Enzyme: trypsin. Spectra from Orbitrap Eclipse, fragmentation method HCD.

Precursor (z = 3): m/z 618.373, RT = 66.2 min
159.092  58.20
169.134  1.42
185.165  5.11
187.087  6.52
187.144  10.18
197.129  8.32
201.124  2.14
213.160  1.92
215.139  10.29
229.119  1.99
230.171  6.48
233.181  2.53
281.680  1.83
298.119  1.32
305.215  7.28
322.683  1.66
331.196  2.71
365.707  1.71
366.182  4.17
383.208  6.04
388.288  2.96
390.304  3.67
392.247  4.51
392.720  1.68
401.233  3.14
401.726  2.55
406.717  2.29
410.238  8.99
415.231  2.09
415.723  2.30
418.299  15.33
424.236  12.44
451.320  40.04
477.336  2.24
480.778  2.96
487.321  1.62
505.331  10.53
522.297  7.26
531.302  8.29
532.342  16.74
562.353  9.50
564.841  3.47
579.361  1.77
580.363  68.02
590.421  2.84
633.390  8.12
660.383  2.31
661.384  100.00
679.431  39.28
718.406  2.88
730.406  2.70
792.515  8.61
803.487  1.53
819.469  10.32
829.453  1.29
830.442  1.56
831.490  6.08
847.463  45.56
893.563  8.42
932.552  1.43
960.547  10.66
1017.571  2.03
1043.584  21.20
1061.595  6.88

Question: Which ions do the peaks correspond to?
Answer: 451.320 = y1 +K(tmtpro) | 580.363 = y2 +E | 679.431 = y3 +V | 792.515 = y4 +L | 893.563 = y5 +T | 718.406 = y9++ | 418.299 = b1 +(tmtpro)-I | 532.342 = b2 +N | 661.384 = b3 +E | 847.463 = b4 +W | 960.547 = b5 +L | 1061.595 = b6 +T | 562.353 = y2-H2O | 281.680 = y2-H2O++ | 829.453 = b4-H2O | 830.442 = b4-NH3 | 1043.584 = b6-H2O | 390.304 = a1 | 633.390 = a3 | 819.469 = a4 | 932.552 = a5 | 185.165 = LV-CO internal | 187.144 = LT-CO internal | 197.129 = LT-H2O internal | 201.124 = VE-CO internal | 213.160 = LV internal | 215.139 = LT internal | 229.119 = VE internal | 159.092 = immonium W | 305.215 = intact tag

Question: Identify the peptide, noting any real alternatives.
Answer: (tmtpro)-INEWLTLVEK(tmtpro)
Estimated probability: 0.99
Alternatives: none in contention